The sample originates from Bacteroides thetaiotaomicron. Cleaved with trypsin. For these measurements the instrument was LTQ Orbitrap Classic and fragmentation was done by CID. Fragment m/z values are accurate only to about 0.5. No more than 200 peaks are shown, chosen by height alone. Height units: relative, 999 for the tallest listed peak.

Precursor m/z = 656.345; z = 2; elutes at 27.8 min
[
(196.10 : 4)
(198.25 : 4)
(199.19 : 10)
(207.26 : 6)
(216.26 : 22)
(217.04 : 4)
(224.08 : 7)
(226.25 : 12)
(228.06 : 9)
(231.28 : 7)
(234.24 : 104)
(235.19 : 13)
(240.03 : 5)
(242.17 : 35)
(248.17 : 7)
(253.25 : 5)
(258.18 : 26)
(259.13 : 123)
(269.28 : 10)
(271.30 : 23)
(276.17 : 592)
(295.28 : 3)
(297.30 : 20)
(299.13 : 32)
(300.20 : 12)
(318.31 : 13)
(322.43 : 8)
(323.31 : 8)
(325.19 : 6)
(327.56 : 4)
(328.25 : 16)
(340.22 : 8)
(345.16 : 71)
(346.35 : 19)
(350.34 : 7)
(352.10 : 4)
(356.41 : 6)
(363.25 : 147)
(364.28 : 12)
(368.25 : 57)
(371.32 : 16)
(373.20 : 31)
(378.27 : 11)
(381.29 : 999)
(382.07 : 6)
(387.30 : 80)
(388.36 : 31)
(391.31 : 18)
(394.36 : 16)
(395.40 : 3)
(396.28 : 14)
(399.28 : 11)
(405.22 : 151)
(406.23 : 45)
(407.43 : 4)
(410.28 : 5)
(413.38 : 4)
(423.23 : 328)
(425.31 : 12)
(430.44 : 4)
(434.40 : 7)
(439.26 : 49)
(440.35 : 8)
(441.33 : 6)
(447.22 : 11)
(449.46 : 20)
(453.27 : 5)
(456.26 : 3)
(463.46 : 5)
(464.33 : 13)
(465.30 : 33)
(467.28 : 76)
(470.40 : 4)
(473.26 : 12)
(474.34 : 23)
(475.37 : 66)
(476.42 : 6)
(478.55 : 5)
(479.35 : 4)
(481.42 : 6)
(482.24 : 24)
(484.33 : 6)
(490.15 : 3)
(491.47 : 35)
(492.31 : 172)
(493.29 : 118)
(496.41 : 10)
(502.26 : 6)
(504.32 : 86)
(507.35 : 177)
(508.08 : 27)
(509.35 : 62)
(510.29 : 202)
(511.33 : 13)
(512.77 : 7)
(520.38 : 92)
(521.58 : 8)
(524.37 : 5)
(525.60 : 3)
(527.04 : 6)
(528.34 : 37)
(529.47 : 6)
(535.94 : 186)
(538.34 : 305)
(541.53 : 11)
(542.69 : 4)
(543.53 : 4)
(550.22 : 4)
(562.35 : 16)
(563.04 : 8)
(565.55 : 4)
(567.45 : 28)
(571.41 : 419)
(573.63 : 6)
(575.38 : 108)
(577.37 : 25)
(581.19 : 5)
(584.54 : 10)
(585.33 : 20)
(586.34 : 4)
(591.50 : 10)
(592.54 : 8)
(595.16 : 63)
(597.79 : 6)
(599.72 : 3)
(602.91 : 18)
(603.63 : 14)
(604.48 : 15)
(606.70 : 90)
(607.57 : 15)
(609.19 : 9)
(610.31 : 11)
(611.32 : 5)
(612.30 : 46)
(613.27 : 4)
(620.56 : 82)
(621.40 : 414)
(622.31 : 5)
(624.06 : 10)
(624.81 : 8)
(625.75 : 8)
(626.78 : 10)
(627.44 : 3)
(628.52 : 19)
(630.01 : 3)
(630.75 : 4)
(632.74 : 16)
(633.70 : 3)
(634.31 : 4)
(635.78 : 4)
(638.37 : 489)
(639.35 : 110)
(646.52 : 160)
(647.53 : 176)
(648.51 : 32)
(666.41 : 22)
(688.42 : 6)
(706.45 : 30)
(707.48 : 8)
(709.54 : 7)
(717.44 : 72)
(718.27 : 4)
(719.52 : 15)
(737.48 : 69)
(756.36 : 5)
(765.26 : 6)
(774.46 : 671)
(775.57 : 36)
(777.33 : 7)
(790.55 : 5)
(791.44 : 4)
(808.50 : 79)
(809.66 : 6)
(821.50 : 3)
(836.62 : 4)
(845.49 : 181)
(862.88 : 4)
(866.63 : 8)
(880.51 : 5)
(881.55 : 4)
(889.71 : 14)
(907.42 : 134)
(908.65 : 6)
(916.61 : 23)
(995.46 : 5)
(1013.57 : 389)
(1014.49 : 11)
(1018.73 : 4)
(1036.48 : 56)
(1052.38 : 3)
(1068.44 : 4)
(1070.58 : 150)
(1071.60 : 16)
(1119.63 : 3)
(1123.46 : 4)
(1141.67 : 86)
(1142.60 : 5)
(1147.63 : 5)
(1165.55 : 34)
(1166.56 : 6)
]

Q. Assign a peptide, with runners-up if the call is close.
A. VAAGPAAGAAAVEEK (0.90)

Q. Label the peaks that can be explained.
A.
b3 242.17
y2-H2O 258.18
y2-NH3 259.13
a4 271.30
y2 276.17
b4 299.13
a5 368.25
y3-H2O 387.30
y3 405.22
y3 isotope 406.23
y9 2+ 423.23
a6 439.26
b6 467.28
y4 504.32
y11 2+ 507.35
a7 510.29
b7-H2O 520.38
y12 2+ 535.94
b7 538.34
a8 567.45
y13 2+ 571.41
y5 575.38
b8-H2O 577.37
y6 646.52
p-H2O 2+ 647.53
b9 666.41
y7 717.44
y7 isotope 718.27
b10 737.48
y8 774.46
y8 isotope 775.57
b11 808.50
b11 isotope 809.66
y9 845.49
b12 907.42
y10 916.61
y11 1013.57
y11 isotope 1014.49
b13 1036.48
y12 1070.58
y12 isotope 1071.60
y13 1141.67
y13 isotope 1142.60
b14 1165.55
b14 isotope 1166.56

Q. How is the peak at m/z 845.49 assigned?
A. Ion y9 is the peak at m/z 845.49: the last 9 residues (AGAAAVEEK), charge 1+.

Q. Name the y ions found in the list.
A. y2, y3, y4, y5, y6, y7, y8, y9, y10, y11, y12 and y13.